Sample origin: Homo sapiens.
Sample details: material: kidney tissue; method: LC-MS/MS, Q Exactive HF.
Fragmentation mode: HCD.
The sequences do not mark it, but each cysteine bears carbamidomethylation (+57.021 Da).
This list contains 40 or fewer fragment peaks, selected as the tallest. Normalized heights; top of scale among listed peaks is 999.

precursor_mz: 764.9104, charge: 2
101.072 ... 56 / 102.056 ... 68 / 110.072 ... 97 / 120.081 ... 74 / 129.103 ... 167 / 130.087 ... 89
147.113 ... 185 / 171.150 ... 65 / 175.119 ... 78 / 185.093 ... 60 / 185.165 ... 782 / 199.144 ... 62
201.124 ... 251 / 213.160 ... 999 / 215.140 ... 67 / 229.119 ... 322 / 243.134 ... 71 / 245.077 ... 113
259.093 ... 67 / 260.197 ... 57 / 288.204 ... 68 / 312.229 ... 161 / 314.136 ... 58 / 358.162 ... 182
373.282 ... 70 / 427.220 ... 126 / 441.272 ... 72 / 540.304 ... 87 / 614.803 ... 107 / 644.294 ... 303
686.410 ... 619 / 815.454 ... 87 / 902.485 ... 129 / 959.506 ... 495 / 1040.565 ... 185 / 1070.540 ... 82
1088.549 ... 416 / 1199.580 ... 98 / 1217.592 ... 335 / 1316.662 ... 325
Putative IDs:
#1 IVVEEGSEPSELIK: confident, 99%
PTMs: none
Bond coverage: 10 of 13
Protein: Scinderin (SCIN, Q9Y6U3)
Location: 209-222
Order not fixed by the main ion series: I1-V2, P9-E11
Identified fragments: 213.160 = b2 | 185.165 = a2 | 686.410 = y6 | 959.506 = y9 | 1088.549 = y10 | 1217.592 = y11 | 1316.662 = y12 | 229.119 = int VE | 201.124 = int VE-CO | 147.113 = y1 | 358.162 = int VEE | 129.103 = y1-H2O | 312.229 = b3 | 902.485 = y8 | 427.220 = int PSEL | 1199.580 = y11-H2O | 130.087 = y1-NH3 | 540.304 = int PSELI | 815.454 = y7 | 1070.540 = y10-H2O | 441.272 = b4 | 243.134 = int EL | 373.282 = y3 | 102.056 = immonium E | 259.093 = int EE | 215.140 = int EL-CO | 171.150 = int VV-CO | 199.144 = int VV | 185.093 = int PS | 314.136 = int SEP | 260.197 = y2